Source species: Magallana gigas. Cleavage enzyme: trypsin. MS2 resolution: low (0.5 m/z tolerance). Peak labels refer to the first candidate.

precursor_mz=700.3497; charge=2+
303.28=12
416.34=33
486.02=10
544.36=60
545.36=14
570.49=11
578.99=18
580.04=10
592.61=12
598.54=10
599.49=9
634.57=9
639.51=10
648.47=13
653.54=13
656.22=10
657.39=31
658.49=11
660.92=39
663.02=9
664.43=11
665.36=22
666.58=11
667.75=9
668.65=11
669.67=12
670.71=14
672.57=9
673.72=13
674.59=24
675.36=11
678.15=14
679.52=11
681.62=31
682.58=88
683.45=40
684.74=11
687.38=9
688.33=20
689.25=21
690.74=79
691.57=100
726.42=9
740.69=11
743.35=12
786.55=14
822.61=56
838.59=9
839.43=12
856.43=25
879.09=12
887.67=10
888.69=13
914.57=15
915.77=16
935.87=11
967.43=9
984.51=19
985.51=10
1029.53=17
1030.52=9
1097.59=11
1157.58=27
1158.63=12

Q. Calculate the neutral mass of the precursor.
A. By the relation M = (m/z − 1.00728) × 2, M is 1398.685 Da.

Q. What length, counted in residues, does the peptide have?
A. The peptide is 11 residues long.

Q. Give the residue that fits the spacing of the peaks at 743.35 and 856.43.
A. Here the gap is 113.08, a match for leucine or isoleucine (L/I) with its residue mass of 113.08.

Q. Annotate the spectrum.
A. 303.28 is y2 +QR, 416.34 is y3 +L, 544.36 is y4 +Q, 657.39 is y5 +I, 786.55 is y6 +E, 914.57 is y7 +Q, 1029.53 is y8 +D, 1157.58 is y9 +Q, 743.35 is b6, 856.43 is b7 +I, 984.51 is b8 +Q, 1097.59 is b9 +L, 839.43 is b7-NH3, 967.43 is b8-NH3, 691.57 is parent-H2O 2+, 545.36 is y4 13C, 658.49 is y5 13C, 985.51 is b8 13C, 1030.52 is y8 13C, 1158.63 is y9 13C

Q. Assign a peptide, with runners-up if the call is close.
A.
1. NQQDQEIQLQR, 99%

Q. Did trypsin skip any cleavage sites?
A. Zero missed sites.

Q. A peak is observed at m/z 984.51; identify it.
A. m/z 984.51 corresponds to b8, i.e. the first 8 residues (NQQDQEIQ), charge 1+.